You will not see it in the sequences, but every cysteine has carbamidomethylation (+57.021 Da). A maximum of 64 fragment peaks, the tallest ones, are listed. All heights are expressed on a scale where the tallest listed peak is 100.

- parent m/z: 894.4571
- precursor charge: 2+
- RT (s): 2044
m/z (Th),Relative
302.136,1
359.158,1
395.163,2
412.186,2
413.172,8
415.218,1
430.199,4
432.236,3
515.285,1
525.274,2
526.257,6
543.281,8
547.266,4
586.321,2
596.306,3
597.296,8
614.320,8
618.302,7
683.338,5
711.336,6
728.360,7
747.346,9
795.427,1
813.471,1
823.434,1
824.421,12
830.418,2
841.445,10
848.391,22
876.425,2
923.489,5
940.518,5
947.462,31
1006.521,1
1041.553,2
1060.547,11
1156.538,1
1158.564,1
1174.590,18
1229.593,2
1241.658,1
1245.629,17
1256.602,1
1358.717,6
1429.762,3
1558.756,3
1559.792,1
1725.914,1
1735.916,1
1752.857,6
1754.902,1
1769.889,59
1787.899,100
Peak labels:
432.236 → y3 +WAR
547.266 → y4 +D
618.302 → y5 +A
747.346 → y6 +E
848.391 → y7 +T
947.462 → y8 +V
1060.547 → y9 +I
1174.590 → y10 +N
1245.629 → y11 +A
1358.717 → y12 +L
1429.762 → y13 +A
830.418 → y15(2+) +TE
359.158 → b3 +QTE
430.199 → b4 +A
543.281 → b5 +L
614.320 → b6 +A
728.360 → b7 +N
841.445 → b8 +I
940.518 → b9 +V
1041.553 → b10 +T
1241.658 → b12 +EA
412.186 → b4-18
413.172 → b4-17
525.274 → b5-18
526.257 → b5-17
596.306 → b6-18
597.296 → b6-17
711.336 → b7-17
823.434 → b8-18
824.421 → b8-17
923.489 → b9-17
515.285 → a5
586.321 → a6
1787.899 → precursor
302.136 → internal TEA
415.218 → internal TEAL
Peptide matches:
#1 QTEALANIVTEADWAR (prob. 0.99)
Modified residues: none
Chemical formula: C77H122N22O27
Calculated monoisotopic mass: 1786.8850 Da
Precursor mass error: +8.2 ppm
Matched intensity: 79%
Bond coverage: 12 of 15
Protein's organism: Phytophthora nicotianae
Order taken from the database: T2-E3, W14-R16

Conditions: Species: Phytophthora nicotianae. Sample details: material: zoospore flagella membrane fraction; time: zoospore stage; medium: V8 liquid medium, then 2% water agar for 7 days, zoospores released in water; extract: membrane-enriched (Mem-PER), SDS-PAGE gel band in-gel tryptic digest. Digestion of the proteins employed trypsin. Spectra from timsTOF Pro.